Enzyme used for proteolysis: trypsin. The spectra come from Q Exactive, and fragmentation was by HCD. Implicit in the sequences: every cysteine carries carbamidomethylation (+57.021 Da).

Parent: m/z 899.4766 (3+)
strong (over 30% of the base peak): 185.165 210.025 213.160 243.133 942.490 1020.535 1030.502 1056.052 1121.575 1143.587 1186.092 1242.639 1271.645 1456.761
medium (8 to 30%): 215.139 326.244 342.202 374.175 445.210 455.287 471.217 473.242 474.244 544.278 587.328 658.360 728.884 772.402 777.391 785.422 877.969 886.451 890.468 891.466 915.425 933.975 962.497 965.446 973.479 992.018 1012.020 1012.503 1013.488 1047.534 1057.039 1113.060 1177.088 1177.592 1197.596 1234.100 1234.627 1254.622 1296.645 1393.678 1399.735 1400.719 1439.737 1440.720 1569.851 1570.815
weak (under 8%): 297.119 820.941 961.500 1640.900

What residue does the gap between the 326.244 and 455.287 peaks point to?
The gap amounts to 129.043; the matching residue is glutamate (E) at residue mass 129.043.

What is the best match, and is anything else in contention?
IVLEMAGVENALGKQLGSNNALNNAR (confident, 99%)

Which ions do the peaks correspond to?
* 474.244 = y4
* 587.328 = y5
* 658.360 = y6
* 772.402 = y7
* 886.451 = y8
* 973.479 = y9
* 1030.502 = y10
* 1143.587 = y11
* 1271.645 = y12
* 1399.735 = y13
* 1456.761 = y14
* 728.884 = y14 2+
* 1569.851 = y15
* 785.422 = y15 2+
* 1640.900 = y16
* 820.941 = y16 2+
* 877.969 = y17 2+
* 992.018 = y19 2+
* 1020.535 = y20 2+
* 1056.052 = y21 2+
* 1121.575 = y22 2+
* 1186.092 = y23 2+
* 1242.639 = y24 2+
* 213.160 = b2
* 326.244 = b3
* 455.287 = b4
* 942.490 = b9
* 1012.503 = y10-H2O
* 1013.488 = y10-NH3
* 1254.622 = y12-NH3
* 1439.737 = y14-NH3
* 933.975 = y18-NH3 2+
* 1012.020 = y20-NH3 2+
* 1047.534 = y21-NH3 2+
* 1113.060 = y22-NH3 2+
* 1177.088 = y23-H2O 2+
* 1177.592 = y23-NH3 2+
* 1234.100 = y24-NH3 2+
* 185.165 = a2
* 215.139 = int LE-CO
* 243.133 = int LE
* 342.202 = int VLE
* 374.175 = int LEM
* 445.210 = int LEMA
* 473.242 = int VLEM

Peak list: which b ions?
b2, b3, b4 and b9.

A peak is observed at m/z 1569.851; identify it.
Ion y15 is the peak at m/z 1569.851: the last 15 residues (LGKQLGSNNALNNAR), charge 1+.

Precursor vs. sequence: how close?
Compared with the calculated m/z (899.4765), the error amounts to +0.2 ppm.